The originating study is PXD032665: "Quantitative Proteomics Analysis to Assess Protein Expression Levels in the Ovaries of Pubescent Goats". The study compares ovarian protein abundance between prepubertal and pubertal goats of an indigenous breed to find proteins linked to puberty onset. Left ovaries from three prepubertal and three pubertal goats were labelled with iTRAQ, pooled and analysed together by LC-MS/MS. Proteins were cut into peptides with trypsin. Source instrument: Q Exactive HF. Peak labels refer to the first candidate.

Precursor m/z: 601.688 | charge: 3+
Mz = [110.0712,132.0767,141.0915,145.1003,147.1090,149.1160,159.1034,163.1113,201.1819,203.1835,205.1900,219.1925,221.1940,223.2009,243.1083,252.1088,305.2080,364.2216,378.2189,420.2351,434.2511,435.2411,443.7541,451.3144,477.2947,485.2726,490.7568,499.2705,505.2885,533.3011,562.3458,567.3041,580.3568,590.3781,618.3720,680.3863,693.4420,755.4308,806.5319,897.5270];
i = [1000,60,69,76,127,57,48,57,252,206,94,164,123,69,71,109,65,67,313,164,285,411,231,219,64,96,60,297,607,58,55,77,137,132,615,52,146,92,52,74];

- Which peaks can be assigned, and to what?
  y1 451.31 | y2 580.36 | y3 693.44 | y4 806.53 | b1 434.25 | b2 505.29 | b3 618.37 | b4 755.43 | b4++ 378.22 | b5++ 435.24 | b6++ 499.27 | y2-H2O 562.35 | b6-NH3++ 490.76 | a2 477.29 | a3 590.38 | int. NQ 243.11 | int. HN 252.11 | H immonium 110.07 | whole tag 305.21

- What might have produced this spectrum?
  (+304.21)-EAIHNQLLEK(+304.21)
Match confidence: 0.99

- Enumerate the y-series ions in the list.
  y1, y2, y3 and y4.

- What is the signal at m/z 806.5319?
  Ion: y4. m/z: 806.5319. Corresponds to the last 4 residues (LLEK), charge 1+.

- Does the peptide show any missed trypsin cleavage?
  No missed sites.

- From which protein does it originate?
  Prefoldin subunit 1 (PFDN1, A0A8C2P9E5), residues 78 to 87.